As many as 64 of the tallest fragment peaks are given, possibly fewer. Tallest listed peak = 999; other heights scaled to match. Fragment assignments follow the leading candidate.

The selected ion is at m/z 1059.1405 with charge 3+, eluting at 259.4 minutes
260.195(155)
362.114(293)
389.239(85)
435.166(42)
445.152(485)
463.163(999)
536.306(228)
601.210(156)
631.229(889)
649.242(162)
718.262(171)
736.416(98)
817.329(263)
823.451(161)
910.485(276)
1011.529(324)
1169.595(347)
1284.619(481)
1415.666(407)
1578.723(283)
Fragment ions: 260.195 y(2), 389.239 y(3), 536.306 y(4), 736.416 y(6), 823.451 y(7), 910.485 y(8), 1011.529 y(9), 1169.595 y(11), 1284.619 y(12), 1415.666 y(13), 1578.723 y(14), 362.114 b(3), 463.163 b(4), 649.242 b(5), 445.152 b(4)-H2O, 631.229 b(5)-H2O, 718.262 b(6)-H2O, 817.329 b(7)-H2O, 435.166 a(4)
Possible identities:
1. C[+39.9949]FATWSVFDLMQQYMDGTTSSSLFELK | fair

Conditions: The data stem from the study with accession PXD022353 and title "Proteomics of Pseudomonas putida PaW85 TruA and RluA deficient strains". Material from Pseudomonas putida KT2440 was analysed. Sample details: strain: PaW85 (KT2440 isogenic); material: whole cells; genotype: wild type; medium: M9 glucose + casamino acids; time: mid-log phase. The digest was prepared with trypsin. The peptides were measured on LTQ Orbitrap XL.